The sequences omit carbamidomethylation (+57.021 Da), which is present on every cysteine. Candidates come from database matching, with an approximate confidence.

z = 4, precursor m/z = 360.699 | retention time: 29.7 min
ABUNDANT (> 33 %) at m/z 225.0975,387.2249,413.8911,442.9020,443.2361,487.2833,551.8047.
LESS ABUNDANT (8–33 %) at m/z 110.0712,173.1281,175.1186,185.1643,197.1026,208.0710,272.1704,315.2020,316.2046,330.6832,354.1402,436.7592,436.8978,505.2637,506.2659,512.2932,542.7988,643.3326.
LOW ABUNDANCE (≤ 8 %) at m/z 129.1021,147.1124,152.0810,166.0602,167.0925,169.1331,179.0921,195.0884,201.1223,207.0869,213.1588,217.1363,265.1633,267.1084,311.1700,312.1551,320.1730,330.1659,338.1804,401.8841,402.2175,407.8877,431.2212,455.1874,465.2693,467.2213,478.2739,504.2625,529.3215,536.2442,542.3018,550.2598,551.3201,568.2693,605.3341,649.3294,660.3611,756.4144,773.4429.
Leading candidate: LSHQ[Deamidated]TVLMTRPR
Match probability: 99%
Alternatives: none in contention
Monoisotopic mass: 1438.7715 Da
Backbone bonds with an ion: 10 of 11
Source protein: Kelch-like protein 28 (KLHL28, Q9NXS3)
Position in protein: 268-279
Precursor neutral mass: 1438.767 Da
Marked peaks: y9++ 551.8047, y11+++ 13C 443.2361, y6++ 387.2249, int(SH) 225.0975, y11+++ 442.9020, y10+++ 413.8911, y8++ 487.2833, y5++ 330.6832, y9-H2O++ 542.7988, y7++ 436.7592, y4-NH3+ 512.2932, imm. H 110.0712, int(VL-CO) 185.1643, y5-NH3+ 643.3326, int(SH-CO) 197.1026, y2+ 272.1704, int(SHQ[Deamidated]) 354.1402, y1+ 175.1186, a2+ 173.1281, b5+ 568.2693, y4+ 529.3215, b3+ 338.1804, y6-NH3+ 756.4144, b5-H2O+ 550.2598, y5+ 660.3611, int(SH-H2O) 207.0869, y6+ 773.4429, b3-H2O+ 320.1730, y4++ 265.1633, int(VL) 213.1588, b2+ 201.1223, int(HQ[Deamidated]) 267.1084, int(Q[Deamidated]TV-H2O) 312.1551, b6-H2O+ 649.3294, b4+ 467.2213, int(SHQ[Deamidated]T) 455.1874, int(Q[Deamidated]TV) 330.1659, y8-H2O++ 478.2739

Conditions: The sample originates from Homo sapiens. The proteins were cleaved with trypsin. MS/MS fragmentation: HCD.